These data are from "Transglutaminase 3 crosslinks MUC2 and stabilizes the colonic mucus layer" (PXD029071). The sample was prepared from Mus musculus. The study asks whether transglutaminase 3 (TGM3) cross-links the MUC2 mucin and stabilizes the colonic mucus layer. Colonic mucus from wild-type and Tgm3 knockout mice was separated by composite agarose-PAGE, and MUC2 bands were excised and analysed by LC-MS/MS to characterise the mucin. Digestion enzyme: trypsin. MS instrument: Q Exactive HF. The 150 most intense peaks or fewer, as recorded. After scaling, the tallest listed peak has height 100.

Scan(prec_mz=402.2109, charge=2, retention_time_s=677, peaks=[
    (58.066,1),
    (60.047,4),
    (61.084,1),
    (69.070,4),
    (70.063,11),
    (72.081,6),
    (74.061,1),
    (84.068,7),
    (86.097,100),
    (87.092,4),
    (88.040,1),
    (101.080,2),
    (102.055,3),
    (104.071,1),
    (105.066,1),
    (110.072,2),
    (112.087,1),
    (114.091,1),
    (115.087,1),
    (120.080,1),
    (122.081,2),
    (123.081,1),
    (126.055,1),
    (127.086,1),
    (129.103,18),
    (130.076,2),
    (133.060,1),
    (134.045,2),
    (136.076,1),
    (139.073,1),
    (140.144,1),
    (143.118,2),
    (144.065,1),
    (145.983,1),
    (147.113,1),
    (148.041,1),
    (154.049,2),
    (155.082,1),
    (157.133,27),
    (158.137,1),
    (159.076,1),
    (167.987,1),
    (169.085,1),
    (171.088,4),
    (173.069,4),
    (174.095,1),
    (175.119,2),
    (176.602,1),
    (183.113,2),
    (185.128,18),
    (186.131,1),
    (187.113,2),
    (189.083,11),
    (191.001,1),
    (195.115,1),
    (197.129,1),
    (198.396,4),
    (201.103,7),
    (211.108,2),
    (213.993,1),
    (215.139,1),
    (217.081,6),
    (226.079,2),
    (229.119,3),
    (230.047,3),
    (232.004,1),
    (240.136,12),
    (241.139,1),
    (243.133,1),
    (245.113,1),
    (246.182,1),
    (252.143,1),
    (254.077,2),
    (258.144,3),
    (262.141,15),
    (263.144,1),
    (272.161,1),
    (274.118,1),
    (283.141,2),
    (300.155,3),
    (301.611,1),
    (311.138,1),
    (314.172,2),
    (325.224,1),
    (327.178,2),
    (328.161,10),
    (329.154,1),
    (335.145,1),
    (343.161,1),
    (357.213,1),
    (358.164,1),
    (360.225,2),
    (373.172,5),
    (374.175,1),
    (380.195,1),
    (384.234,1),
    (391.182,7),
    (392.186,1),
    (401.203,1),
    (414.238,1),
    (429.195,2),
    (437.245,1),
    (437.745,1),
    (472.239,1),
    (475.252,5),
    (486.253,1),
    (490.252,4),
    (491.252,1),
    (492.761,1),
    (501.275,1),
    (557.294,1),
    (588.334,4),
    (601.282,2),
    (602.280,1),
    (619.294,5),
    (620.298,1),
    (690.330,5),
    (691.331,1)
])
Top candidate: ALDIEDK, 25%; or LAEDIDK, 15%; or LAEDLDK, 15%
Neutral mass: 802.407 Da
What each peak is for the leading candidate:
imm. L/I 86.10
imm. D 88.04
imm. E 102.06
y1-H2O 129.10
y1 147.11
a2 157.13
a2 M+1 158.14
b2 185.13
b2 M+1 186.13
internal-IE-CO 215.14
internal-LD 229.12
internal-IE 243.13
y2-NH3 245.11
y2 262.14
y2 M+1 263.14
a3 272.16
b3 300.16
internal-DIE 358.16
y3-H2O 373.17
y3-H2O M+1 374.18
y3 391.18
y3 M+1 392.19
y4-H2O 486.25
y5-H2O 601.28
y5 619.29
y5 M+1 620.30